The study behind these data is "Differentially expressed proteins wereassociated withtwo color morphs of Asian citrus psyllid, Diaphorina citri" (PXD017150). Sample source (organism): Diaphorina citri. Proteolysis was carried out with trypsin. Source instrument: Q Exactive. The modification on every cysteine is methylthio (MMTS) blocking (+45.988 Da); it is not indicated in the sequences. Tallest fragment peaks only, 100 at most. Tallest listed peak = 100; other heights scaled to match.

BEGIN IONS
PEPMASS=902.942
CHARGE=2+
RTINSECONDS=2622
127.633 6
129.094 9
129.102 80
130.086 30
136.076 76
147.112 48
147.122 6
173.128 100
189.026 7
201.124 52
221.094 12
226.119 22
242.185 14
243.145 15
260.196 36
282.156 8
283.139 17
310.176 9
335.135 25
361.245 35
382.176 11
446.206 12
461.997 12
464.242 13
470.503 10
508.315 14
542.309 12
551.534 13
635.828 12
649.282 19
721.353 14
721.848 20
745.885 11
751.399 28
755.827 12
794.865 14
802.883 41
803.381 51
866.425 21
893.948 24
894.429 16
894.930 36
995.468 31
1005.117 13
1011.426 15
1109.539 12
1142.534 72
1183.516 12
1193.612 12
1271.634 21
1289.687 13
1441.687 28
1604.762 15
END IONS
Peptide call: SIYGNKFEDENFTLK (99%)
Mods: none
Molecular formula: C82H121N19O27
Calculated monoisotopic mass: 1803.8679 Da
Cleavages seen: 12 of 14
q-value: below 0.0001
Precursor neutral mass: 1803.869 Da
Residues whose order the peaks leave open: S1-I2, G4-N5
Ion assignments: 173.128 [a2] | 129.102 [y1-H2O] | 136.076 [imm. Y] | 1142.534 [y9] | 201.124 [b2] | 803.381 [y13^2 13C] | 147.112 [y1] | 802.883 [y13^2] | 260.196 [y2] | 361.245 [y3] | 995.468 [y8] | 130.086 [y1-NH3] | 1441.687 [y12] | 751.399 [y6] | 335.135 [int YGN] | 893.948 [p-H2O^2] | 866.425 [y7] | 721.848 [y12^2 13C] | 649.282 [b11^2] | 894.429 [p-NH3^2] | 243.145 [int NK] | 1604.762 [y13] | 242.185 [y2-H2O] | 721.353 [y12^2] | 508.315 [y4] | 1183.516 [b10] | 221.094 [int YG] | 635.828 [y10^2]